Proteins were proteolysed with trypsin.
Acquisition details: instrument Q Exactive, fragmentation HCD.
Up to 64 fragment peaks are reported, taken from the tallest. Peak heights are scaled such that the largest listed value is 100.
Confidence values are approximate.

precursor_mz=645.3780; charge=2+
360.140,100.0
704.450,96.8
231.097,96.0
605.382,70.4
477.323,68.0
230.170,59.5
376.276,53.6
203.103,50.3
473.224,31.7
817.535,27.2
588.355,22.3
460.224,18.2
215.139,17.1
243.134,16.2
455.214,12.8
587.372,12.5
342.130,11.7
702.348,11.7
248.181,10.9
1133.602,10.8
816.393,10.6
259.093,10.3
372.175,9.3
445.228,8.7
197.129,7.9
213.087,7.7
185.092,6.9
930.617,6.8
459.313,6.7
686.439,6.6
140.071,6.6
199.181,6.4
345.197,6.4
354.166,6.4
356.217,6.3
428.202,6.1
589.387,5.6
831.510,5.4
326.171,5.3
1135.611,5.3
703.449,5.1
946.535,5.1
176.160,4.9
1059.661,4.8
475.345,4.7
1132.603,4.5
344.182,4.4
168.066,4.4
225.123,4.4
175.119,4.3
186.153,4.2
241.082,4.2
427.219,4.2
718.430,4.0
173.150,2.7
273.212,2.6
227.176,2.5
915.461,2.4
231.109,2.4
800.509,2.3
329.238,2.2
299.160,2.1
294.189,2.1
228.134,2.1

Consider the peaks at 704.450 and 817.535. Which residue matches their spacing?
The residue mass of leucine or isoleucine (L/I) is 113.084, which matches the gap of 113.085.

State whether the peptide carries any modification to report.
Yes, specifically a TMT 6/10/11-plex tag on K9.

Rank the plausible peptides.
TEELIVQTK[+229.1629] [99%]

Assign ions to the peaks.
| m/z | ion |
|---|---|
| 199.181 | internal-LI-CO |
| 203.103 | a2 |
| 213.087 | b2-H2O |
| 215.139 | internal-EL-CO |
| 225.123 | internal-EL-H2O |
| 227.176 | internal-LI |
| 228.134 | internal-VQ |
| 230.170 | tag ion |
| 231.097 | b2 |
| 241.082 | internal-EE-H2O |
| 243.134 | internal-EL |
| 259.093 | internal-EE |
| 342.130 | b3-H2O |
| 354.166 | internal-EEL-H2O |
| 356.217 | internal-ELI |
| 360.140 | b3 |
| 372.175 | internal-EEL |
| 376.276 | y1 |
| 445.228 | a4 |
| 455.214 | b4-H2O |
| 459.313 | y2-H2O |
| 473.224 | b4 |
| 477.323 | y2 |
| 587.372 | y3-H2O |
| 588.355 | y3-NH3 |
| 605.382 | y3 |
| 686.439 | y4-H2O |
| 704.450 | y4 |
| 800.509 | y5-NH3 |
| 817.535 | y5 |
| 930.617 | y6 |
| 1059.661 | y7 |

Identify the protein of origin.
Neurolysin, mitochondrial (NLN, Q9BYT8), residues 61 to 69.

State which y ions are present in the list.
y1, y2, y3, y4, y5, y6 and y7.

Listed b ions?
b2, b3 and b4.